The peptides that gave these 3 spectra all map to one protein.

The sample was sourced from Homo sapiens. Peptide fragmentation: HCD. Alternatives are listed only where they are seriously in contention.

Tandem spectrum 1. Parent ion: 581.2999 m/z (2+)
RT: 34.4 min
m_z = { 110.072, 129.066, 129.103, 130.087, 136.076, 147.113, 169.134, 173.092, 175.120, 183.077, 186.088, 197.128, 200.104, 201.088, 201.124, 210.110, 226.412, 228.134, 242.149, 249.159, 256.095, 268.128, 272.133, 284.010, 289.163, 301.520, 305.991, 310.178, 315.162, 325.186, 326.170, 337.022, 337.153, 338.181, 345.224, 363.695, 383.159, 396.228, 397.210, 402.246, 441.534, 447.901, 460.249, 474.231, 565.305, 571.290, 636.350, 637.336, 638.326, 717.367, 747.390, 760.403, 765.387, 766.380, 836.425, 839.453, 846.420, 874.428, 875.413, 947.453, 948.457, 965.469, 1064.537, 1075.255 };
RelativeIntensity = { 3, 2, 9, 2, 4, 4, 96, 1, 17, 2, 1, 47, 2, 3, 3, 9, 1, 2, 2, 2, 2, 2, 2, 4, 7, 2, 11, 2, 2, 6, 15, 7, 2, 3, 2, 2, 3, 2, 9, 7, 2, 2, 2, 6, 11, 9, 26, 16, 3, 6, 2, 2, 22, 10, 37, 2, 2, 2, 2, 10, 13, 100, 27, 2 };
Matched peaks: 136.076 [Imm-Y]; 169.134 [a2]; 173.092 [Q(+0.98)A-CO internal]; 175.120 [y1]; 197.128 [b2]; 201.088 [Q(+0.98)A internal]; 228.134 [IN internal]; 272.133 [y2-NH3]; 289.163 [y2]; 326.170 [b3]; 397.210 [b4]; 402.246 [y3]; 474.231 [y8-H2O++]; 565.305 [y4]; 636.350 [y5]; 747.390 [y6-H2O]; 765.387 [y6]; 836.425 [y7]; 947.453 [y8-H2O]; 948.457 [y8-NH3]; 965.469 [y8]; 1064.537 [y9]
Likeliest peptide: PVQ(+0.98)AEAYINR (confidence 99%)

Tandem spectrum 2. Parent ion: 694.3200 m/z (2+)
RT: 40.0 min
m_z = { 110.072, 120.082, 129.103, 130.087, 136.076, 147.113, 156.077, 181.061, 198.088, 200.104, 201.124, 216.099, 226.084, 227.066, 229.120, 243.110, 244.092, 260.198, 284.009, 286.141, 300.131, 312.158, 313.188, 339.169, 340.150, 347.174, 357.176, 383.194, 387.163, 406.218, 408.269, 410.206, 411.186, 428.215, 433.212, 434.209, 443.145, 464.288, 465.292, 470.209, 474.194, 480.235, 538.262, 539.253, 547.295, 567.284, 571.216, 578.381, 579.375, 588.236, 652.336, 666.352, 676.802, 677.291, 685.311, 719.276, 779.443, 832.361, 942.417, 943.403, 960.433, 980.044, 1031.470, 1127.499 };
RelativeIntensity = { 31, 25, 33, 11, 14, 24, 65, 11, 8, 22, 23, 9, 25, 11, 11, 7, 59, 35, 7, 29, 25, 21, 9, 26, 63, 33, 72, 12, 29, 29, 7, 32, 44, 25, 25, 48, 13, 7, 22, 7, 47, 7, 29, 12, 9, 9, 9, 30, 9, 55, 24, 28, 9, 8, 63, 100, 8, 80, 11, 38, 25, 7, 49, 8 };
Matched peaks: 110.072 [Imm-H]; 156.077 [y1]; 200.104 [AQ internal]; 201.124 [DL-CO internal]; 216.099 [a2]; 226.084 [b2-H2O]; 227.066 [b2-NH3]; 229.120 [DL internal]; 243.110 [y2]; 244.092 [b2]; 300.131 [y3]; 313.188 [LAQ internal]; 339.169 [b3-H2O]; 340.150 [b3-NH3]; 357.176 [b3]; 387.163 [y4]; 410.206 [b4-H2O]; 411.186 [b4-NH3]; 428.215 [b4]; 474.194 [y5]; 538.262 [b5-H2O]; 539.253 [b5-NH3]; 571.216 [y6-NH3]; 588.236 [y6]; 652.336 [b6-NH3]; 685.311 [p-H2O++]; 719.276 [y7]; 832.361 [y8]; 942.417 [y9-H2O]; 943.403 [y9-NH3]; 960.433 [y9]; 1031.470 [y10]; 1127.499 [b11-H2O]
Likeliest peptide: QDLAQLMNSSGSH (confidence 99%)

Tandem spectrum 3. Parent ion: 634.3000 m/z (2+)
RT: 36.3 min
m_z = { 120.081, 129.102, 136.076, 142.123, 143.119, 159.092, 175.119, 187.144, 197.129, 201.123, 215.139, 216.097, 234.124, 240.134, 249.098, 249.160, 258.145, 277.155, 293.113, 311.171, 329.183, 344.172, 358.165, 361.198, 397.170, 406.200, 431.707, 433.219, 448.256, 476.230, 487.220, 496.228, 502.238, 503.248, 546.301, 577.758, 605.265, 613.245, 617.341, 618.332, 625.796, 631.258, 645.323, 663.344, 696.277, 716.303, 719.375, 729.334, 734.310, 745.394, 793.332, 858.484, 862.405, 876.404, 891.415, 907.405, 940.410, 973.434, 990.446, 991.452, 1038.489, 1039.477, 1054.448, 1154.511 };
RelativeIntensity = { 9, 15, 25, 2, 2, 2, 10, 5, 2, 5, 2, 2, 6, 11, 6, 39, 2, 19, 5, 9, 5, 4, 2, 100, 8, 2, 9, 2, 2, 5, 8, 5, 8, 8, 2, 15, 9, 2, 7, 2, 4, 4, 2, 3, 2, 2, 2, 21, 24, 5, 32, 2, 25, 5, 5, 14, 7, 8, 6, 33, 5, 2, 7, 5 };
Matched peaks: 136.076 [Imm-Y]; 159.092 [Imm-W]; 175.119 [y1]; 240.134 [EK-H2O internal]; 249.160 [a2]; 258.145 [EK internal]; 277.155 [b2]; 293.113 [YE internal]; 344.172 [y2-NH3]; 361.198 [y2]; 406.200 [b3]; 431.707 [y6++]; 476.230 [y3]; 487.220 [y7-H2O++]; 496.228 [y7++]; 577.758 [y8++]; 605.265 [y4]; 645.323 [b5-H2O]; 716.303 [y5-H2O]; 734.310 [y5]; 862.405 [y6]; 907.405 [b7]; 973.434 [y7-H2O]; 991.452 [y7]; 1154.511 [y8]
Likeliest peptide: IYEKEEDWR (confidence 99%)
Probable co-eluting peptide: LTNFPEM(+15.99)MNR, charge 2, m/z 634.79; its peaks: 215.139 [b2]; 329.183 [b3]; 696.277 [y5]; 793.332 [y6]; 1054.448 [y8]

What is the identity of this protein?
COP9 signalosome complex subunit 4 (COPS4, Q9BT78).

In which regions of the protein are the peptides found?
QDLAQLMNSSGSH (7-19), IYEKEEDWR (113-121), PVQAEAYINR (161-170).

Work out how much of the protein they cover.
32 of the 406 residues, or 8%.